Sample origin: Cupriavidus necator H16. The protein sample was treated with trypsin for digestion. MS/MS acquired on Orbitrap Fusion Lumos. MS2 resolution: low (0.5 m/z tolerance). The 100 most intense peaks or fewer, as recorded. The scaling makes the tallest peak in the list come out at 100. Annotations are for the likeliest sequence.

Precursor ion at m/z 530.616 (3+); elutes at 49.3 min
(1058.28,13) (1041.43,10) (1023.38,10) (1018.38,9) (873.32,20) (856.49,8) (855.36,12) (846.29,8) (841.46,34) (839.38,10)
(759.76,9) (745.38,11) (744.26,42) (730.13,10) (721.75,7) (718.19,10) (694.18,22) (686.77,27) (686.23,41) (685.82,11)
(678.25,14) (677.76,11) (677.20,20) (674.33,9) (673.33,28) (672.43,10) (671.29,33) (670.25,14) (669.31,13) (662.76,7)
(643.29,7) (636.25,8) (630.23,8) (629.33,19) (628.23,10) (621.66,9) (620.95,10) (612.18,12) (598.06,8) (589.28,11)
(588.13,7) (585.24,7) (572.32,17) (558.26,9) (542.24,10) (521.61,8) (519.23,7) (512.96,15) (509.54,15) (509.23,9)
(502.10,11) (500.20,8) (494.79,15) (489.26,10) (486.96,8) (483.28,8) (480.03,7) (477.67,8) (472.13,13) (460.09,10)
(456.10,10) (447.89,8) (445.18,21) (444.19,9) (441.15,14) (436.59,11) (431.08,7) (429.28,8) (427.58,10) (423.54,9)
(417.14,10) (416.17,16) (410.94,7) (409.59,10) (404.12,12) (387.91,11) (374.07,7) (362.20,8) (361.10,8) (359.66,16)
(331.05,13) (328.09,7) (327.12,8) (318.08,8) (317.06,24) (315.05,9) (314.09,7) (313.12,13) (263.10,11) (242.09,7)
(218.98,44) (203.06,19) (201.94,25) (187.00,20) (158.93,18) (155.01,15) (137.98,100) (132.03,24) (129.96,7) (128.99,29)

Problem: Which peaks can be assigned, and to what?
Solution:
y1 +L 132.03
y2 +A 203.06
y3 +Q 331.05
y4 +I 444.19
y5 +K 572.32
y6 +T 673.33
y7 +A 744.26
y8++ +Q 436.59
y13++ 686.23
y14++ +M(ox) 759.76
b2 +AM(ox) 218.98
b4 +GQ 404.12
b6 +KG 589.28
b7 +E 718.19
b7++ 359.66
b8 +Q 846.29
b8++ 423.54
b10 +AT 1018.38
y3-H2O 313.12
y6 isotope 674.33
y7 isotope 745.38

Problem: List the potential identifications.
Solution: AM(ox)GQKGEQATKIQAL 0.99

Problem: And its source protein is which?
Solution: Cold shock-like protein CspA (H16_B2205, Q0JZ37), residues 53 to 67.